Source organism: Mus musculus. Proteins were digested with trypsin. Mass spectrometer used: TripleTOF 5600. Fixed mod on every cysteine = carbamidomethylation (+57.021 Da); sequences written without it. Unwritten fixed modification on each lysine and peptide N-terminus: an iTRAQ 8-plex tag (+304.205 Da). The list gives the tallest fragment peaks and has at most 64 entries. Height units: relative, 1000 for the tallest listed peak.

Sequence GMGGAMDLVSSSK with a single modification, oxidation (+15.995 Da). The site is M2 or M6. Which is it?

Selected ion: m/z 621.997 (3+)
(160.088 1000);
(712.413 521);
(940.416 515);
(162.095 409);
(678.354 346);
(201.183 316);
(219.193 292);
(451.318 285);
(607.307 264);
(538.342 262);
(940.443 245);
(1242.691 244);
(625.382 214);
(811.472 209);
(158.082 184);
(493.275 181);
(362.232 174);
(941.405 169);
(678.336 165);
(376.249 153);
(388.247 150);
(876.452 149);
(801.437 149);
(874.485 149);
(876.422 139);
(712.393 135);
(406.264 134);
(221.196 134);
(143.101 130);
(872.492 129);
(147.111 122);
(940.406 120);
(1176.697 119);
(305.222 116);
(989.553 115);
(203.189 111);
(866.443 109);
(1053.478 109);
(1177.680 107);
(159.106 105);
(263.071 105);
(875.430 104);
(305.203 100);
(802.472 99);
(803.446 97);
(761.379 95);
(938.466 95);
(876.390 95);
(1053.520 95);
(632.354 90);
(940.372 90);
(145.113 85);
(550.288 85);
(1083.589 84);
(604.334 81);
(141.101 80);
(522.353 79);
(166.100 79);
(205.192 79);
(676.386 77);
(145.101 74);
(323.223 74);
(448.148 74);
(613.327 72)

Answer: M6 (GMGGAM(ox)DLVSSSK). There is a fit between b2 at 493.275, b3 at 550.288 and b4 at 607.307 and M6, and none between b2 at 493.275, b3 at 550.288 and b4 at 607.307 and M2.

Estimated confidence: confident
Peak labels:
362.232  b1
451.318  y1
493.275  b2
538.342  y2
550.288  b3
607.307  b4
625.382  y3
678.354  b5
712.413  y4
811.472  y5
876.422  b7-CH4SO
940.416  b7
1053.520  b8